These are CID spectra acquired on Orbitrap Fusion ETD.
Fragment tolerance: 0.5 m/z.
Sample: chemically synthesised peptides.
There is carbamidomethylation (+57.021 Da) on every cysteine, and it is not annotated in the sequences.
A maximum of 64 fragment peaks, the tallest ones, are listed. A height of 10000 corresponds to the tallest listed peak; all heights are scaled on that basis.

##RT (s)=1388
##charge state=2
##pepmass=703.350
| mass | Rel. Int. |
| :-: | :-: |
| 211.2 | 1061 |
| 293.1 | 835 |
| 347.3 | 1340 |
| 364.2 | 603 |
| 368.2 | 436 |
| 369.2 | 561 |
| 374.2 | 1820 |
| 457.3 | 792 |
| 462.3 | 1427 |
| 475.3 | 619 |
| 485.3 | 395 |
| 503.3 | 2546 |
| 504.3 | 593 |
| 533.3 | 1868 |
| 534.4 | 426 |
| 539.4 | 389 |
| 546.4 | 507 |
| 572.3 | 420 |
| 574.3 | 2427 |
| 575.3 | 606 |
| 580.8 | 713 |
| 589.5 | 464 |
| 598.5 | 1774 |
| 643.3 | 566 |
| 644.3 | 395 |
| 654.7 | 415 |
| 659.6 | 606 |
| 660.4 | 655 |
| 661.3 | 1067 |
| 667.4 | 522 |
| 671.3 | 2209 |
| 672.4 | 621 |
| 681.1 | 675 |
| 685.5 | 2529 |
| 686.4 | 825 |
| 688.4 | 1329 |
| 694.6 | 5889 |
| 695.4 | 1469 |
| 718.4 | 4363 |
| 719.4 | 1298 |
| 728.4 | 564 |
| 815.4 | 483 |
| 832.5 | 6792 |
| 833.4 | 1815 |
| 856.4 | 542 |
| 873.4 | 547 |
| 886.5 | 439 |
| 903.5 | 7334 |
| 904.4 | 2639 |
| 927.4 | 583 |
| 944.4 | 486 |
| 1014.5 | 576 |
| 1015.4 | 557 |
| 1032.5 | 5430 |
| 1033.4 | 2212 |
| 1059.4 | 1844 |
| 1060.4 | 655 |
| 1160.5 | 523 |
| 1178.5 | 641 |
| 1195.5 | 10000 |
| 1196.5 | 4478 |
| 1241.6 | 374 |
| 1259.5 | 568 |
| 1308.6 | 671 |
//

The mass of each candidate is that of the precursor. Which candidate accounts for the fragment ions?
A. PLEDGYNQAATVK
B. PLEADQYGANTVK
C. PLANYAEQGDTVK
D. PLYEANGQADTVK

Option D.

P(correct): 0.99
Peak identities: 347.3 = y3 +TVK; 462.3 = y4 +D; 533.3 = y5 +A; 661.3 = y6 +Q; 718.4 = y7 +G; 832.5 = y8 +N; 903.5 = y9 +A; 1032.5 = y10 +E; 1195.5 = y11 +Y; 598.5 = y11++; 1308.6 = y12 +L; 211.2 = b2 +PL; 374.2 = b3 +Y; 503.3 = b4 +E; 574.3 = b5 +A; 688.4 = b6 +N; 873.4 = b8 +GQ; 944.4 = b9 +A; 1059.4 = b10 +D; 1160.5 = b11 +T; 1259.5 = b12 +V; 643.3 = y6-H2O; 815.4 = y8-NH3; 886.5 = y9-NH3; 1014.5 = y10-H2O; 1178.5 = y11-NH3; 485.3 = b4-H2O; 671.3 = b6-NH3; 728.4 = b7-NH3; 856.4 = b8-NH3; 927.4 = b9-NH3; 1241.6 = b12-H2O; 475.3 = a4; 546.4 = a5; 660.4 = a6; 694.6 = precursor-H2O++; 504.3 = b4 isotope; 534.4 = y5 isotope; 575.3 = b5 isotope; 672.4 = b6-NH3 isotope; 719.4 = y7 isotope; 833.4 = y8 isotope; 904.4 = y9 isotope; 1033.4 = y10 isotope; 1060.4 = b10 isotope; 1196.5 = y11 isotope